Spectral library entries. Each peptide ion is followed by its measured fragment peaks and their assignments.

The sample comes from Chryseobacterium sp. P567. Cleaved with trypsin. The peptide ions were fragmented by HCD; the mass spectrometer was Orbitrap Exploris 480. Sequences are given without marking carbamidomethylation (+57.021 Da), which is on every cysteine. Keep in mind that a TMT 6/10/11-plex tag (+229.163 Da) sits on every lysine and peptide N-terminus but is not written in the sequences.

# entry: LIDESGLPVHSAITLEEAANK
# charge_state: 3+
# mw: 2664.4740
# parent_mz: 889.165
#m/z	norm. int.	annotation
110.07	97	immonium H
169.13	9
175.12	8
202.08	18
207.09	5	internal HS-H2O
225.10	14	internal HS
230.17	49	whole tag
296.14	7	internal HSA
331.21	32
334.19	6	internal PVH
343.25	12	b_1
376.28	20	y_1
409.22	6	internal HSAI
416.25	10
456.34	8	b_2
474.25	7
490.32	27	y_2
492.26	7	internal PVHSA
561.36	33	y_3
571.37	23	b_3
579.31	6
593.30	11
605.34	5	internal PVHSAI
631.87	15
632.39	38	y_4
645.87	35	b_10(2+)
675.39	12
680.38	36	b_11-H2O(2+)
689.38	48	b_11(2+)
700.41	9	b_4
710.90	6
715.90	46	b_12-H2O(2+)
724.90	38	b_12(2+)
756.91	9	y_12(2+)
761.44	34	y_5
767.45	9
781.44	19	b_13(2+)
787.44	8	b_5
822.96	29	b_14-H2O(2+)
831.96	6	b_14(2+)
841.41	13
844.46	53	b_6
872.47	6	y_6-H2O
879.50	5	b_15-H2O(2+)
883.50	6	parent-NH3(3+)
929.55	21	a_7
937.44	8
953.03	8	b_16(2+)
957.54	100	b_7
1003.56	28	y_7
1017.55	5	b_17(2+)
1054.60	12	b_8
1104.61	55	y_8
1125.67	10	a_9
1153.67	58	b_9
1185.54	9
1217.69	23	y_9
1288.73	15	y_10
1362.60	7
1375.76	24	y_11
1447.64	10
1620.71	5
1622.71	5
1623.72	6
//
Probability correct: 99%

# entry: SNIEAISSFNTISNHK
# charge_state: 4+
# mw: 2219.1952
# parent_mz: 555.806
#m/z	norm. int.	annotation
110.07	10	immonium H
120.08	34	immonium F
136.08	20
157.13	16	internal AI-CO
182.08	20
185.13	6	internal AI
201.12	6	internal IS
202.08	21
207.11	10
216.10	8	internal NT
230.17	21	whole tag
250.16	6
253.12	13
257.17	5	y_2(2+)
258.67	6
262.12	6	internal FN
272.17	11
304.13	5
337.19	12
355.69	9
357.71	10	y_4(2+)
363.70	17
364.20	27
372.71	7
373.21	8
376.28	32	y_1
403.25	5	a_2
414.25	8	y_5(2+)
431.25	58	b_2
464.77	10	y_6(2+)
487.31	10
512.79	5	y_7-H2O(2+)
513.28	8	y_7-NH3(2+)
513.34	25	y_2
516.33	22	a_3
519.22	6
521.80	16	y_7(2+)
530.28	23
537.23	5
544.33	61	b_3
595.33	13	y_8(2+)
627.38	17	y_3
630.34	6	y_9-NH3(2+)
638.85	15	y_9(2+)
643.36	12
644.36	13
673.37	85	b_4
673.85	13	y_10-NH3(2+)
682.36	28	y_10(2+)
697.39	6	y_4-NH3
701.38	6
714.41	62	y_4
726.40	21	b_5-H2O
727.40	29
736.40	5
744.41	100	b_5
827.49	16	y_5
840.48	5
851.42	7
857.49	6	b_6
858.50	9
928.54	9	y_6
979.48	5
1042.58	6	y_7
//
Probability correct: 99%

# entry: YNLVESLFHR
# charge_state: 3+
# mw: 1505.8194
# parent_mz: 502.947
#m/z	norm. int.	annotation
110.07	15	immonium H
112.09	1	immonium R-NH3
120.08	8	immonium F
155.09	2
156.08	2
156.59	2	y_2(2+)
158.09	3	y_1-NH3
159.09	4
173.13	5	internal SL-CO
175.12	27	y_1
199.07	2	internal ES-H2O
201.12	3	internal SL
202.08	8
217.08	1	internal ES
229.12	2	internal VE
230.13	3	y_3(2+)
230.17	5	whole tag
252.15	5
254.14	1
257.14	2	internal FH-CO
277.14	1
278.13	1
285.13	5	internal FH
286.67	2	y_4(2+)
288.17	2
294.17	1	y_2-H2O
295.15	8	y_2-NH3
312.16	1
312.18	11	y_2
330.18	2	y_5(2+)
365.24	2	a_1
376.28	3
385.70	4	y_6-H2O(2+)
393.23	14	b_1
432.23	3
442.22	5	y_3-NH3
459.25	25	y_3
479.28	7	a_2
489.36	1
506.27	4
507.28	100	b_2
560.40	1
561.40	2
572.33	10	y_4
592.37	31	a_3
614.29	2
619.36	2
620.36	79	b_3
641.35	2	y_5-H2O
642.34	3	y_5-NH3
659.36	33	y_5
675.42	1
676.43	2
691.43	3	a_4
719.43	15	b_4
728.37	1
753.37	2
770.39	12	y_6-H2O
771.39	6
788.40	53	y_6
848.47	7	b_5
887.47	6	y_7
917.49	3	b_6-H2O
935.50	4	b_6
//
Probability correct: 99%